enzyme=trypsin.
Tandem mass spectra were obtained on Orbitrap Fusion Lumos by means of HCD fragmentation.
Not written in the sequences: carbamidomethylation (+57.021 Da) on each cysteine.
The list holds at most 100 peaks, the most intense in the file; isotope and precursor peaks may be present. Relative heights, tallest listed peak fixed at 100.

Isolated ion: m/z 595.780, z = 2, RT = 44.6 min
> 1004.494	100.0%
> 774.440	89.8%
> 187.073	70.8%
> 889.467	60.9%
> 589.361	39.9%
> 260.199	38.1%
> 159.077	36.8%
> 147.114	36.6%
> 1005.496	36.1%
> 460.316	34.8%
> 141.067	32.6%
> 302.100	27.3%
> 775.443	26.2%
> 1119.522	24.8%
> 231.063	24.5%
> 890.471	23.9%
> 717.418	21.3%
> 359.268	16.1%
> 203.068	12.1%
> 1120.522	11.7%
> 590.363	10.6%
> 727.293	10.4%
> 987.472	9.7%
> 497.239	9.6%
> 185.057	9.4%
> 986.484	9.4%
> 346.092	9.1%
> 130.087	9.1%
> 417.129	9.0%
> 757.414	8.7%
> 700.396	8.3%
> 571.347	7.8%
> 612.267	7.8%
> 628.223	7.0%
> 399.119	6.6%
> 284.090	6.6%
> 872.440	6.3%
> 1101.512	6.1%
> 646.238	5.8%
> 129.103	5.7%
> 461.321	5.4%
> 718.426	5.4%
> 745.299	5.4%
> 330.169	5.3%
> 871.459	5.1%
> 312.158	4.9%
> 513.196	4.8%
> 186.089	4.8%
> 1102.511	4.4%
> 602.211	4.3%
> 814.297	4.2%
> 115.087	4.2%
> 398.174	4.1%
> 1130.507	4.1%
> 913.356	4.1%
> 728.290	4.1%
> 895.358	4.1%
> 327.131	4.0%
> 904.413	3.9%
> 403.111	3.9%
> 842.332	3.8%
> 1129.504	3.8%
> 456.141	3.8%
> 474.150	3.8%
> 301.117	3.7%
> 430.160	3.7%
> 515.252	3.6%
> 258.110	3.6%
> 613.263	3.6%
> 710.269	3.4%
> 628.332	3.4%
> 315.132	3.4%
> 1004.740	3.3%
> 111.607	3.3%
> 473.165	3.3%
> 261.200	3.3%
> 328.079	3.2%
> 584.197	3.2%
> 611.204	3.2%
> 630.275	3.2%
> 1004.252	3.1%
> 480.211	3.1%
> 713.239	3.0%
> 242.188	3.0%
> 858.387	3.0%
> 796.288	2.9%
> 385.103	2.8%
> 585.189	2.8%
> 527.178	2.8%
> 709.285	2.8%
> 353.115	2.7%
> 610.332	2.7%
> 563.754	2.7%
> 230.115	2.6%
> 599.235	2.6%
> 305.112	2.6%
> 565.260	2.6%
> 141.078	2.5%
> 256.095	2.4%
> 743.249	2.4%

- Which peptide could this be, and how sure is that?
  ADDDGQETVIK
Match probability: 0.99

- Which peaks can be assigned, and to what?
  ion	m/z
y1-H2O	129.103
y1-NH3	130.087
y1	147.114
a2	159.077
int(GQ)	186.089
b2	187.073
int(DD-CO)	203.068
int(QE-CO)	230.115
int(DD)	231.063
y2-H2O	242.188
int(QE)	258.110
y2	260.199
y2 M+1	261.200
b3-H2O	284.090
int(DGQ)	301.117
b3	302.100
int(ETV-H2O)	312.158
int(GQE)	315.132
int(ETV)	330.169
int(DDD)	346.092
y3	359.268
b4-H2O	399.119
int(DDDG)	403.111
b4	417.129
int(DGQE)	430.160
b5-H2O	456.141
y4	460.316
y4 M+1	461.321
b5	474.150
y5-H2O	571.347
b6-H2O	584.197
b6-NH3	585.189
y5	589.361
y5 M+1	590.363
b6	602.211
y6-NH3	700.396
b7-H2O	713.239
y6	717.418
y6 M+1	718.426
y7-NH3	757.414
y7	774.440
y7 M+1	775.443
b8-H2O	814.297
y8-H2O	871.459
y8-NH3	872.440
y8	889.467
y8 M+1	890.471
b9-H2O	913.356
y9-H2O	986.484
y9-NH3	987.472
y9	1004.494
y9 M+1	1005.496
y10-H2O	1101.512
y10-H2O M+1	1102.511
y10	1119.522
y10 M+1	1120.522

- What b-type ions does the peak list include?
  b2, b3, b4, b5 and b6.